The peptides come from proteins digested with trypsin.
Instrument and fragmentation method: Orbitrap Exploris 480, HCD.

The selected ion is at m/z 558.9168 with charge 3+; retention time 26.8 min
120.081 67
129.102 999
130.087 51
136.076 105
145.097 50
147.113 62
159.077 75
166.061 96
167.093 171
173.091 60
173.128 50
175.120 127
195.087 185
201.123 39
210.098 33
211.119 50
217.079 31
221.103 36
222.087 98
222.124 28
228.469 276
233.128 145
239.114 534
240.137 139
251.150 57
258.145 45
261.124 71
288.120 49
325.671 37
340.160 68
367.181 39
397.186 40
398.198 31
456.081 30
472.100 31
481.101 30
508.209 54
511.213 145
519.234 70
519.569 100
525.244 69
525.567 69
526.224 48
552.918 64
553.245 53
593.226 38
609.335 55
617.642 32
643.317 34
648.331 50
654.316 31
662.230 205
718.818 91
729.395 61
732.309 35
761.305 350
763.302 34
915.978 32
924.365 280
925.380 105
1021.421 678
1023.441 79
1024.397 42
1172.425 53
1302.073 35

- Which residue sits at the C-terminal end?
  Lysine (K)

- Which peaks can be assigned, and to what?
  147.113: y1 +K
924.365: y8
1021.421: y9 +P
511.213: y9++
718.818: y13++
239.114: b2 +TH
340.160: b3 +T
397.186: b4 +G
526.224: b5 +E
654.316: b6 +K
129.102: y1-H2O
130.087: y1-NH3
221.103: b2-H2O
508.209: b5-H2O
367.181: b7-H2O++
211.119: a2
552.918: precursor-H2O+++
553.245: precursor-NH3+++
288.120: int TGE
120.081: immonium F

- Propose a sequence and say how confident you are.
  THTGEKPFTCHECGK (prob. 99%)

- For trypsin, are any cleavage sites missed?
  There are none.

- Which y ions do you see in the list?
  y1, y8, y9 and y13.

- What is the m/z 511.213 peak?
  Assignment for m/z 511.213: y9++, i.e. the last 9 residues (PFTCHECGK), charge 2+.